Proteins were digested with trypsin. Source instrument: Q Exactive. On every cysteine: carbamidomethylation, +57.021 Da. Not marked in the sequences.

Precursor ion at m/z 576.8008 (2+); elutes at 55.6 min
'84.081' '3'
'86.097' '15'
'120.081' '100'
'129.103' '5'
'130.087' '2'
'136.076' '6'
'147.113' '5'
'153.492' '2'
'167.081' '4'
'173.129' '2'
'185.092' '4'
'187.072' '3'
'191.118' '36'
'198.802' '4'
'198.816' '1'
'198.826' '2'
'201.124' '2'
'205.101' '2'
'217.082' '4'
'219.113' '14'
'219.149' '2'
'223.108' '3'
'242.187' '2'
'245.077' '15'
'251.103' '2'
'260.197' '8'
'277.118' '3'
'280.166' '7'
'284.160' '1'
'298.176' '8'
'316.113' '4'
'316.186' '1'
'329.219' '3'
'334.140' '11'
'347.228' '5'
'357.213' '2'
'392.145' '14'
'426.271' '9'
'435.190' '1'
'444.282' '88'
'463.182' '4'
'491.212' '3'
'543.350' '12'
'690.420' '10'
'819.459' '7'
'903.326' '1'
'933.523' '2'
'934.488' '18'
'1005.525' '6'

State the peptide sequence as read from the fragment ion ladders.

The precursor at m/z 576.8008 with charge 2+ has a neutral mass of 1151.587 Da.

y series, C-terminal residue first, counted from water plus a proton (19.018):
y1 147.113: +128.095 = K
y2 260.197: +113.084 = L/I
y3 347.228: +87.031 = S
y4 444.282: +97.054 = P
y5 543.350: +99.068 = V
y6 690.420: +147.070 = F
y7 819.459: +129.039 = E
y8 934.488: +115.029 = D
y9 1005.525: +71.037 = A
The last y ion falls 147.07 short of MH+, which corresponds to F

In the b series, reading runs from the N-terminus and begins at a proton (1.007):
b2 219.113: +218.106 = a gap that fits A + F (order open)
b3 334.140: +115.027 = D
b4 463.182: +129.042 = E

The matched peptide is FADEFVPSLK, calculated mass 1151.586 Da. Note that the steps do not separate L from I.

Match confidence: 99%
Fragment matches:
imm. F 120.081
y4 444.282
a2 191.118
y8 934.488
internal DE 245.077
imm. L/I 86.097
internal DEF 392.145
b2 219.113
y5 543.350
b3 334.140
y6 690.420
y4-H2O 426.271
internal PSL 298.176
y2 260.197
internal PSL-H2O 280.166
y7 819.459
y9 1005.525
y1-H2O 129.103
y3 347.228
y1 147.113
internal PS 185.092
internal DE-CO 217.082
internal ADE 316.113
internal PS-H2O 167.081
b4 463.182
internal DEFV 491.212
internal EF 277.118
internal AD 187.072
imm. K-NH3 84.081
y3-H2O 329.219
y1-NH3 130.087
internal SL-CO 173.129
internal SL 201.124
y2-H2O 242.187
internal VPS 284.160
a4 435.190